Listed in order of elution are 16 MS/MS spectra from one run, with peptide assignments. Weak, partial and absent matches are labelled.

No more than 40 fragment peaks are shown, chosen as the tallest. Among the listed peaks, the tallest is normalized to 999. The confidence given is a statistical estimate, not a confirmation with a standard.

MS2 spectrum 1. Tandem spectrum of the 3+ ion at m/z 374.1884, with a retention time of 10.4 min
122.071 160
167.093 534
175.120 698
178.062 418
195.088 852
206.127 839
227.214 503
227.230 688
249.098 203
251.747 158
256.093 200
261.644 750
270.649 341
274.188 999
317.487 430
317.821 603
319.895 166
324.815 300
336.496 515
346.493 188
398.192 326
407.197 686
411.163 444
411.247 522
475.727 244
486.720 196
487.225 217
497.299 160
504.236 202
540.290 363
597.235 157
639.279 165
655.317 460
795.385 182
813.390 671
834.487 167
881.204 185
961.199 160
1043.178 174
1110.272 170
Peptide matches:
#1 LGHGTDEHVR, 99%
Labelled peaks:
m/z 167.093: int(GH-CO)
m/z 175.120: y(1)
m/z 195.088: int(GH)
m/z 206.127: y(3)^2
m/z 261.644: y(4)-H2O^2
m/z 270.649: y(4)^2
m/z 274.188: y(2)
m/z 317.487: y(8)^3
m/z 336.496: y(9)^3
m/z 398.192: y(7)-H2O^2
m/z 407.197: y(7)^2
m/z 411.163: int(HGTD)
m/z 411.247: y(3)
m/z 475.727: y(8)^2
m/z 504.236: y(9)^2
m/z 540.290: y(4)
m/z 655.317: y(5)
m/z 813.390: y(7)

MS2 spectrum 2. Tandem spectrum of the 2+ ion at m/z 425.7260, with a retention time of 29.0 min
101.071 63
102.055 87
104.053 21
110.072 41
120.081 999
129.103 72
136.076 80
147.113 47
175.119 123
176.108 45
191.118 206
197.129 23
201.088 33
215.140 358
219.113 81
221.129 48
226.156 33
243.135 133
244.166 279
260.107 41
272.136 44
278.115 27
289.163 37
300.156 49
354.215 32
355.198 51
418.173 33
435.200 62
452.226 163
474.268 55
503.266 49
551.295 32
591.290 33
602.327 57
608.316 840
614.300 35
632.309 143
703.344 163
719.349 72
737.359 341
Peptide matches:
#1 LEGVYNR, 99%
Labelled peaks:
m/z 102.055: imm(E)
m/z 136.076: imm(Y)
m/z 175.119: y(1)
m/z 215.140: a(2)
m/z 243.135: b(2)
m/z 272.136: y(2)-NH3
m/z 278.115: int(YN)
m/z 289.163: y(2)
m/z 300.156: b(3)
m/z 435.200: y(3)-NH3
m/z 452.226: y(3)
m/z 551.295: y(4)
m/z 591.290: y(5)-NH3
m/z 608.316: y(5)
m/z 719.349: y(6)-H2O
m/z 737.359: y(6)

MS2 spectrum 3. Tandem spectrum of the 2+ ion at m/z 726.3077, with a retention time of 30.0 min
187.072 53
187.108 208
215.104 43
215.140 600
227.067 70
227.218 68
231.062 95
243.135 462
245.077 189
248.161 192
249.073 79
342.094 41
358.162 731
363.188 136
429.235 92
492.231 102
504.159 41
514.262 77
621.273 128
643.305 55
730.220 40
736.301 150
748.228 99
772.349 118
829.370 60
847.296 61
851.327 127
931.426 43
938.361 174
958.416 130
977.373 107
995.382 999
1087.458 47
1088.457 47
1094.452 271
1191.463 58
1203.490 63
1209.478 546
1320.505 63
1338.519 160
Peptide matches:
#1 IEDVGSDDEEDTK, 99%
Labelled peaks:
m/z 187.108: int(DV-CO)
m/z 215.104: int(DV)
m/z 215.140: a(2)
m/z 227.067: int(ED-H2O)
m/z 231.062: int(DD)
m/z 243.135: b(2)
m/z 245.077: int(ED)
m/z 248.161: y(2)
m/z 358.162: b(3)
m/z 363.188: y(3)
m/z 492.231: y(4)
m/z 621.273: y(5)
m/z 736.301: y(6)
m/z 851.327: y(7)
m/z 938.361: y(8)
m/z 977.373: y(9)-H2O
m/z 995.382: y(9)
m/z 1094.452: y(10)
m/z 1191.463: y(11)-H2O
m/z 1209.478: y(11)
m/z 1320.505: y(12)-H2O
m/z 1338.519: y(12)

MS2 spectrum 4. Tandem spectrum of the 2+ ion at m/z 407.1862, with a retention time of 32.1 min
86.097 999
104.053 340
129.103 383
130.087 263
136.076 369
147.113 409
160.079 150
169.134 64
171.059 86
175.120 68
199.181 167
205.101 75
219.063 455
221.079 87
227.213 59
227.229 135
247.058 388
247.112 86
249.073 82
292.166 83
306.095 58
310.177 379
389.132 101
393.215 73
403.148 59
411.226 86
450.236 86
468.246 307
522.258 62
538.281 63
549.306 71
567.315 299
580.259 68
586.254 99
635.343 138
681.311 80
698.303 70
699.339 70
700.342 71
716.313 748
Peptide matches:
#1 PC[+45.9877]VSAYK, 65%
#2 PVC[+45.9877]SAYK, 10%
#3 something unlisted, 25%
Labelled peaks, taking the likeliest candidate:
m/z 129.103: y(1)-H2O
m/z 130.087: y(1)-NH3
m/z 136.076: imm(Y)
m/z 147.113: y(1)
m/z 219.063: a(2)
m/z 221.079: int(C[+45.9877]V-CO)
m/z 247.058: b(2)
m/z 249.073: int(C[+45.9877]V)
m/z 292.166: y(2)-H2O
m/z 310.177: y(2)
m/z 450.236: y(4)-H2O
m/z 468.246: y(4)
m/z 549.306: y(5)-H2O
m/z 567.315: y(5)
m/z 698.303: y(6)-H2O
m/z 716.313: y(6)

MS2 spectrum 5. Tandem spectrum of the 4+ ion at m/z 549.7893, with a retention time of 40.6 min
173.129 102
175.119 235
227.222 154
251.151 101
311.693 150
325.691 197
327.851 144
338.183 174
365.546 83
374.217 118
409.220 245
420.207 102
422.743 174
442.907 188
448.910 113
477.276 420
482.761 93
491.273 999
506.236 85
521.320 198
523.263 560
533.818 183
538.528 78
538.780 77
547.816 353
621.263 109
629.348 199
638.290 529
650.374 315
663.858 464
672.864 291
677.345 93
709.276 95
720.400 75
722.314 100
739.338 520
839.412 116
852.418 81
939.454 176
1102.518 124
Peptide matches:
#1 KRHEVPPHIYSITDNAYR, 99%
Labelled peaks:
m/z 175.119: y(1)
m/z 251.151: int(HI)
m/z 325.691: b(5)^2
m/z 327.851: b(8)^3
m/z 338.183: y(2)
m/z 365.546: b(9)^3
m/z 374.217: b(6)^2
m/z 409.220: y(3)
m/z 422.743: b(7)^2
m/z 448.910: b(11)^3
m/z 482.761: b(8)-NH3^2
m/z 491.273: b(8)^2
m/z 506.236: y(4)-NH3
m/z 523.263: y(4)
m/z 547.816: b(9)^2
m/z 621.263: y(5)-NH3
m/z 629.348: b(10)^2
m/z 638.290: y(5)
m/z 650.374: b(5)
m/z 663.858: b(11)-H2O^2
m/z 672.864: b(11)^2
m/z 720.400: b(12)-H2O^2
m/z 722.314: y(6)-NH3
m/z 739.338: y(6)
m/z 852.418: y(7)
m/z 939.454: y(8)
m/z 1102.518: y(9)

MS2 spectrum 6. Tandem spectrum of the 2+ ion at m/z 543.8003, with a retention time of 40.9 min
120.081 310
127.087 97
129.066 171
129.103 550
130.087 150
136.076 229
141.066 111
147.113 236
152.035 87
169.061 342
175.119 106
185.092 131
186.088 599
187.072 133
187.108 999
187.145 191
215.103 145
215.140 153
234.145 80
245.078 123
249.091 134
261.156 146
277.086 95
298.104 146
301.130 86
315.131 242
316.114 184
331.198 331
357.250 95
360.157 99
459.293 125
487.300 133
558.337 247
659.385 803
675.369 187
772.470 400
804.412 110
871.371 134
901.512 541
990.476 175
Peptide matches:
#1 GQEITALQAR, 99%
Labelled peaks:
m/z 169.061: b(2)-NH3
m/z 175.119: y(1)
m/z 186.088: b(2)
m/z 298.104: b(3)-NH3
m/z 315.131: b(3)
m/z 487.300: y(4)
m/z 558.337: y(5)
m/z 659.385: y(6)
m/z 772.470: y(7)
m/z 901.512: y(8)
Probably mixed in: M[Oxidation]EFTLGEESEKPSK [z=3] - y(1) 147.113, y(2) 234.145, b(2) 277.086, y(3) 331.198, y(4) 459.293, y(6) 675.369, y(7) 804.412, y(9) 990.476

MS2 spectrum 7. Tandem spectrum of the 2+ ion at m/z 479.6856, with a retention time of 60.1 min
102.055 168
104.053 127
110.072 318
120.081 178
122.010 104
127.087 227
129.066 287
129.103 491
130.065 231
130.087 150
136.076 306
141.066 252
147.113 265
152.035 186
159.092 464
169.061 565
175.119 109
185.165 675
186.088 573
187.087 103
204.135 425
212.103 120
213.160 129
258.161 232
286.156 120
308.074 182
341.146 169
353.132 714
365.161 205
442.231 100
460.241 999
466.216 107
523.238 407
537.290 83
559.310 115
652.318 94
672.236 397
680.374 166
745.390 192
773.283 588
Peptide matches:
#1 GQTC[+45.9877]GLC[+45.9877]GK, 90%
Labelled peaks:
m/z 129.103: y(1)-H2O
m/z 130.087: y(1)-NH3
m/z 147.113: y(1)
m/z 169.061: b(2)-NH3
m/z 186.088: b(2)
m/z 204.135: y(2)
m/z 308.074: int(TC[+45.9877]G)
m/z 353.132: y(3)
m/z 466.216: y(4)
m/z 523.238: y(5)
m/z 672.236: y(6)
m/z 773.283: y(7)

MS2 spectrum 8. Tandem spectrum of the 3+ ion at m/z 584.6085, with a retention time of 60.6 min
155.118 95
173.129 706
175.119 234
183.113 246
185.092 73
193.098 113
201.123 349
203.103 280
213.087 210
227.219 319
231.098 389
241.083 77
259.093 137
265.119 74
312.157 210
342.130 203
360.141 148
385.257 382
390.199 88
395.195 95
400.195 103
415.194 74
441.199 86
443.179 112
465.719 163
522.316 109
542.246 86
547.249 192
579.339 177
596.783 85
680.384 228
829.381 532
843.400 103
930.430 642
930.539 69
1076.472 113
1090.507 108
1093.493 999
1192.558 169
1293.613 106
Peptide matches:
#1 VTEETVYTC[+45.9877]TGHPLR, 90%
Labelled peaks:
m/z 173.129: a(2)
m/z 175.119: y(1)
m/z 183.113: b(2)-H2O
m/z 201.123: b(2)
m/z 203.103: int(TE-CO)
m/z 213.087: int(TE-H2O)
m/z 231.098: int(TE)
m/z 241.083: int(EE-H2O)
m/z 259.093: int(EE)
m/z 265.119: int(YT)
m/z 312.157: b(3)-H2O
m/z 342.130: int(TEE-H2O)
m/z 360.141: int(TEE)
m/z 385.257: y(3)
m/z 415.194: y(7)^2
m/z 441.199: b(4)-H2O
m/z 465.719: y(8)^2
m/z 522.316: y(4)
m/z 542.246: b(5)-H2O
m/z 547.249: y(9)^2
m/z 579.339: y(5)
m/z 596.783: y(10)^2
m/z 680.384: y(6)
m/z 829.381: y(7)
m/z 930.430: y(8)
m/z 1076.472: y(9)-NH3
m/z 1093.493: y(9)
m/z 1192.558: y(10)
m/z 1293.613: y(11)

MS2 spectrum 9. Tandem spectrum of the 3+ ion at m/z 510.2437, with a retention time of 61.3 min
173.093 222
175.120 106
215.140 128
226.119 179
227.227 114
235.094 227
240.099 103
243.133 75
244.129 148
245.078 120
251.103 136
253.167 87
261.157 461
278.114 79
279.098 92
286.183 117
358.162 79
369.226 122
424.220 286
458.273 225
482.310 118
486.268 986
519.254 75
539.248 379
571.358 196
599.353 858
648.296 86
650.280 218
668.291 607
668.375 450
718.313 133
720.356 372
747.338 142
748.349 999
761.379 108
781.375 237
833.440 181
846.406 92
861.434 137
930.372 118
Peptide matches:
#1 LRSELC[+45.9877]LEDYNK, 90%
Labelled peaks:
m/z 215.140: int(EL-CO)
m/z 243.133: int(EL)
m/z 244.129: y(2)-NH3
m/z 245.078: int(ED)
m/z 251.103: int(DY-CO)
m/z 253.167: b(2)-NH3
m/z 261.157: y(2)
m/z 278.114: int(YN)
m/z 279.098: int(DY)
m/z 358.162: int(LED)
m/z 424.220: y(3)
m/z 458.273: a(4)
m/z 486.268: b(4)
m/z 539.248: y(4)
m/z 571.358: a(5)
m/z 599.353: b(5)
m/z 650.280: y(5)-H2O
m/z 668.291: y(5)
m/z 720.356: a(6)
m/z 748.349: b(6)
m/z 781.375: y(6)
m/z 833.440: a(7)
m/z 861.434: b(7)
m/z 930.372: y(7)

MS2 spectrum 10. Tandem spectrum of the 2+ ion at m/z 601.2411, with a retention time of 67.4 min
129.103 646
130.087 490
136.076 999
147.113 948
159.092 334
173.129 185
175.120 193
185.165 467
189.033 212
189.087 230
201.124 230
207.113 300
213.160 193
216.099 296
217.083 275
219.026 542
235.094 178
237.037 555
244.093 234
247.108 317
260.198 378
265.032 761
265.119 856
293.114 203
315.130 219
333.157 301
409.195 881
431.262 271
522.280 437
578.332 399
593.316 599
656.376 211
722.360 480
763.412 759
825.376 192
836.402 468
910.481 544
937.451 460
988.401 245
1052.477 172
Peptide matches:
#1 C[+45.9877]DTNEAIC[+45.9877]LK, 90%
Labelled peaks:
m/z 129.103: y(1)-H2O
m/z 130.087: y(1)-NH3
m/z 147.113: y(1)
m/z 237.037: a(2)
m/z 260.198: y(2)
m/z 265.032: b(2)
m/z 315.130: int(NEA)
m/z 409.195: y(3)
m/z 522.280: y(4)
m/z 593.316: y(5)
m/z 722.360: y(6)
m/z 836.402: y(7)
m/z 937.451: y(8)
m/z 1052.477: y(9)
Probably mixed in: EYFGQFGQVK [z=2] - b(2) 293.114, y(4) 431.262, y(5) 578.332, y(7) 763.412, y(8) 910.481

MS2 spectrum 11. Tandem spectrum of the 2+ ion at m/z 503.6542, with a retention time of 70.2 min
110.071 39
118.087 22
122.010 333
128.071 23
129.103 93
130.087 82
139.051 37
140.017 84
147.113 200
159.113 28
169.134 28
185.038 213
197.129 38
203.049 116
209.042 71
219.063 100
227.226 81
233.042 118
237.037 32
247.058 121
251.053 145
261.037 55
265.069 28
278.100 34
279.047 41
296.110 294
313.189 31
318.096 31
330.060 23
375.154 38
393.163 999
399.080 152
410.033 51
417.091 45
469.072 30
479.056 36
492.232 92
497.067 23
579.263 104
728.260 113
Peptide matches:
#1 EC[+45.9877]C[+45.9877]SVPC[+45.9877]K, 90%
Labelled peaks:
m/z 129.103: y(1)-H2O
m/z 130.087: y(1)-NH3
m/z 147.113: y(1)
m/z 169.134: int(VP-CO)
m/z 197.129: int(VP)
m/z 209.042: int(C[+45.9877]S-CO)
m/z 219.063: int(PC[+45.9877]-CO)
m/z 237.037: int(C[+45.9877]S)
m/z 247.058: int(PC[+45.9877])
m/z 251.053: a(2)
m/z 261.037: b(2)-H2O
m/z 278.100: y(2)-H2O
m/z 279.047: b(2)
m/z 296.110: y(2)
m/z 375.154: y(3)-H2O
m/z 393.163: y(3)
m/z 410.033: b(3)-H2O
m/z 492.232: y(4)
m/z 497.067: b(4)-H2O
m/z 579.263: y(5)
m/z 728.260: y(6)

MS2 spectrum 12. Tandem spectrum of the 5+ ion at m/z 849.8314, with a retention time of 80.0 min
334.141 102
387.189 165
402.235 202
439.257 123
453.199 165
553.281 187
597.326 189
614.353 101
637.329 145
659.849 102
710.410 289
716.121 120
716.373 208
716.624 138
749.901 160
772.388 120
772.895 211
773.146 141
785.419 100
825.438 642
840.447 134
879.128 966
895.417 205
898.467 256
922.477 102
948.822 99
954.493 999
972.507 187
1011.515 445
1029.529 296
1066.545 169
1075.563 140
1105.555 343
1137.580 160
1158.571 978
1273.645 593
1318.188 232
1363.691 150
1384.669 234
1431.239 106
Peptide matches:
#1 KEEPLLDFGEPEPEPSSTIKPEPEAPKPAPISSFGDASPK, 90%
Labelled peaks:
m/z 334.141: int(FGE)
m/z 387.189: b(3)
m/z 402.235: y(4)
m/z 439.257: int(PLLD)
m/z 453.199: int(EPEP)
m/z 553.281: y(11)^2
m/z 597.326: b(5)
m/z 614.353: int(PSSTIK)
m/z 637.329: y(13)^2
m/z 710.410: b(6)
m/z 749.901: y(15)^2
m/z 785.419: y(16)^2
m/z 825.438: b(7)
m/z 879.128: y(26)^3
m/z 895.417: y(9)
m/z 898.467: y(18)^2
m/z 954.493: y(28)^3
m/z 972.507: b(8)
m/z 1011.515: y(20)^2
m/z 1029.529: b(9)
m/z 1075.563: y(21)^2
m/z 1105.555: y(11)
m/z 1158.571: b(10)
m/z 1273.645: y(13)
m/z 1318.188: y(26)^2
m/z 1384.669: b(12)
m/z 1431.239: y(28)^2

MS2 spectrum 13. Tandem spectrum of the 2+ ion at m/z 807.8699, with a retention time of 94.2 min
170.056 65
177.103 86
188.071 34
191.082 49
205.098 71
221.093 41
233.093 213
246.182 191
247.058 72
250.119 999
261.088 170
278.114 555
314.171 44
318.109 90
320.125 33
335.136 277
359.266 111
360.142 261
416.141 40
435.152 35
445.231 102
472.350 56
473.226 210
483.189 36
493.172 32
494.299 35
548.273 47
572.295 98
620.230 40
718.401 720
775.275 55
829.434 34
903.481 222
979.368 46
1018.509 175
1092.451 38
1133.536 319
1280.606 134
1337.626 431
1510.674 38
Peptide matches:
#1 NYGFDDGQPC[+45.9877]LIVK, 90%
Labelled peaks:
m/z 177.103: int(GF-CO)
m/z 205.098: int(GF)
m/z 221.093: int(YG)
m/z 246.182: y(2)
m/z 247.058: int(PC[+45.9877])
m/z 250.119: a(2)
m/z 261.088: b(2)-NH3
m/z 278.114: b(2)
m/z 318.109: b(3)-NH3
m/z 320.125: int(GFD)
m/z 335.136: b(3)
m/z 359.266: y(3)
m/z 360.142: int(PC[+45.9877]L)
m/z 416.141: int(DDGQ)
m/z 435.152: int(GFDD)
m/z 472.350: y(4)
m/z 473.226: int(PC[+45.9877]LI)
m/z 483.189: int(YGFD)
m/z 572.295: int(PC[+45.9877]LIV)
m/z 718.401: y(6)
m/z 829.434: y(7)-NH3
m/z 903.481: y(8)
m/z 1018.509: y(9)
m/z 1133.536: y(10)
m/z 1280.606: y(11)
m/z 1337.626: y(12)

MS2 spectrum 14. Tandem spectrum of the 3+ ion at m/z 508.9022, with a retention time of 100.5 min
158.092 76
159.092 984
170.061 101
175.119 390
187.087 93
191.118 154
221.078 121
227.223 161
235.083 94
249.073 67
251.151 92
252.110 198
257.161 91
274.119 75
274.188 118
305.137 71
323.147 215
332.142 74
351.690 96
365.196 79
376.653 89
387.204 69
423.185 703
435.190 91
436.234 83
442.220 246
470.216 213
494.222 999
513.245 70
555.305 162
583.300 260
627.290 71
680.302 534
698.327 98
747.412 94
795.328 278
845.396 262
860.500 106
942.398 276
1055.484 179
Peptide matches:
#1 FANHLFDWAC[+45.9877]VR, 90%
Labelled peaks:
m/z 158.092: y(1)-NH3
m/z 159.092: imm(W)
m/z 175.119: y(1)
m/z 191.118: a(2)
m/z 221.078: int(C[+45.9877]V-CO)
m/z 249.073: int(C[+45.9877]V)
m/z 251.151: int(HL)
m/z 252.110: int(NH)
m/z 257.161: y(2)-NH3
m/z 274.188: y(2)
m/z 323.147: int(ANH)
m/z 332.142: y(5)-NH3^2
m/z 365.196: int(NHL)
m/z 423.185: y(3)
m/z 436.234: int(ANHL)
m/z 442.220: a(4)
m/z 470.216: b(4)
m/z 494.222: y(4)
m/z 513.245: int(HLFD)
m/z 555.305: a(5)
m/z 583.300: b(5)
m/z 680.302: y(5)
m/z 795.328: y(6)
m/z 845.396: b(7)
m/z 942.398: y(7)
m/z 1055.484: y(8)

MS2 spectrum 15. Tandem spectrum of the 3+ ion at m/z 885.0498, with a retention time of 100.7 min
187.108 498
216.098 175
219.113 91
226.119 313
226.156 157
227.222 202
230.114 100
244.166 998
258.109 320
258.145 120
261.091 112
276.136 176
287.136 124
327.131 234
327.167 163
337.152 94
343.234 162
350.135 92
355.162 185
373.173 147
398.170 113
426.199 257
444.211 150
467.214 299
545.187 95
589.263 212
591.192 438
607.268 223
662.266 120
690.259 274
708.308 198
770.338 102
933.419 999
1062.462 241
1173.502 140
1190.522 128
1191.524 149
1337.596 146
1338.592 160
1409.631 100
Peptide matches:
#1 SVADAYYMESQAFQEPQTC[+45.9877]DVPK, 90%
Labelled peaks:
m/z 187.108: b(2)
m/z 216.098: int(SQ)
m/z 219.113: int(AF)
m/z 226.119: int(PQ)
m/z 226.156: y(2)-H2O
m/z 230.114: int(QT)
m/z 244.166: y(2)
m/z 258.109: int(QE)
m/z 258.145: b(3)
m/z 261.091: int(ME)
m/z 276.136: int(FQ)
m/z 287.136: int(SQA)
m/z 327.167: int(PQT)
m/z 343.234: y(3)
m/z 350.135: int(DAY)
m/z 355.162: b(4)-H2O
m/z 373.173: b(4)
m/z 398.170: int(AYY)
m/z 426.199: b(5)-H2O
m/z 444.211: b(5)
m/z 467.214: y(8)^2
m/z 589.263: b(6)-H2O
m/z 591.192: int(PQTC[+45.9877]D)
m/z 607.268: b(6)
m/z 690.259: int(PQTC[+45.9877]DV)
m/z 708.308: y(6)
m/z 770.338: b(7)
m/z 933.419: y(8)
m/z 1062.462: y(9)
m/z 1173.502: y(10)-NH3
m/z 1190.522: y(10)
m/z 1191.524: y(10) isotope
m/z 1337.596: y(11)
m/z 1338.592: y(11) isotope

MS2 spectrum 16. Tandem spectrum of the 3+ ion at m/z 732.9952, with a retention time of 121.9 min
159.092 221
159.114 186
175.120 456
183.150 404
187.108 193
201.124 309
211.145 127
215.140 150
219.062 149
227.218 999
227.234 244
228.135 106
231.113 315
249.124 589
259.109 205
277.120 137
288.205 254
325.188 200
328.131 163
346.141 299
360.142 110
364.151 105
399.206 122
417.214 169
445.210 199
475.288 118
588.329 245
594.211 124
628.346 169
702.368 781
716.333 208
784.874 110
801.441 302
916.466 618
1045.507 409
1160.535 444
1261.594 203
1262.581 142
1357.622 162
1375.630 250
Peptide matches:
#1 EFSVC[+45.9877]PLNTDEDVNNWLR, 90%
Labelled peaks:
m/z 159.092: imm(W)
m/z 159.114: int(SV-CO)
m/z 175.120: y(1)
m/z 183.150: int(PL-CO)
m/z 187.108: int(SV)
m/z 211.145: int(PL)
m/z 228.135: int(LN)
m/z 249.124: a(2)
m/z 259.109: b(2)-H2O
m/z 277.120: b(2)
m/z 288.205: y(2)
m/z 325.188: int(PLN)
m/z 346.141: b(3)-H2O
m/z 360.142: int(C[+45.9877]PL)
m/z 364.151: b(3)
m/z 445.210: b(4)-H2O
m/z 588.329: y(4)
m/z 594.211: b(5)-H2O
m/z 702.368: y(5)
m/z 784.874: y(13)-NH3^2
m/z 801.441: y(6)
m/z 916.466: y(7)
m/z 1045.507: y(8)
m/z 1160.535: y(9)
m/z 1261.594: y(10)
m/z 1357.622: y(11)-H2O
m/z 1375.630: y(11)

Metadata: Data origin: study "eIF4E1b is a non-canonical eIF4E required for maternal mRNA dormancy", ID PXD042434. The sample is from Danio rerio. Enzymatic digestion was performed using trypsin. Fragmentation = HCD.